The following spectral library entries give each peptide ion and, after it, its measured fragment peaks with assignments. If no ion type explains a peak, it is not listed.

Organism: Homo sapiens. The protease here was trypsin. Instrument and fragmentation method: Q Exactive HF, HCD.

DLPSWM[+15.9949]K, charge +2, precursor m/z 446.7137
129.10 23 y1-18
130.09 7 y1-17
147.11 7 y1
159.09 6 immonium W
201.12 100 a2
229.12 4 b2
294.15 11 y2
300.66 16 y5-64^2
332.66 27 y5^2
416.23 7 y3-64
480.23 5 y3
503.26 12 y4-64
567.26 16 y4
600.31 23 y5-64
664.31 25 y5
Conf.: very strong, 99%

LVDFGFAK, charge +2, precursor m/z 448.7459
120.08 22 immonium F
129.10 14 y1-18
130.09 5 y1-17
147.11 13 y1
177.10 3 int. FG-28
185.16 100 a2
187.11 2 int. VD-28
200.14 5 y2-18
201.12 2 y2-17
205.10 6 int. FG
213.16 15 b2
215.10 3 int. VD
218.15 30 y2
235.11 9 int. DF-28
263.10 12 int. DF
276.13 4 int. GFA
320.12 32 int. DFG
328.19 4 b3
352.16 6 int. FGF
365.22 11 y3
419.19 3 int. VDFG
422.24 22 y4
423.20 3 int. FGFA
467.19 10 int. DFGF
569.31 29 y5
666.32 2 y6-18
667.31 2 y6-17
684.33 66 y6
783.40 23 y7
Conf.: very strong, 99%

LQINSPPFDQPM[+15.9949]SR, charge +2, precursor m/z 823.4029
120.08 20 immonium F
175.12 24 y1
202.08 9 int. NS
214.15 10 a2
225.12 24 b2-17
242.15 100 b2
315.17 13 int. INS
506.24 11 y4
513.75 16 y9-64^2
545.75 65 y9^2
570.30 22 y5-64
634.29 21 y5
929.45 15 y8-64
993.44 25 y8
1026.49 48 y9-64
1090.49 53 y9
1177.53 16 y10
1227.57 18 y11-64
Conf.: very strong, 99%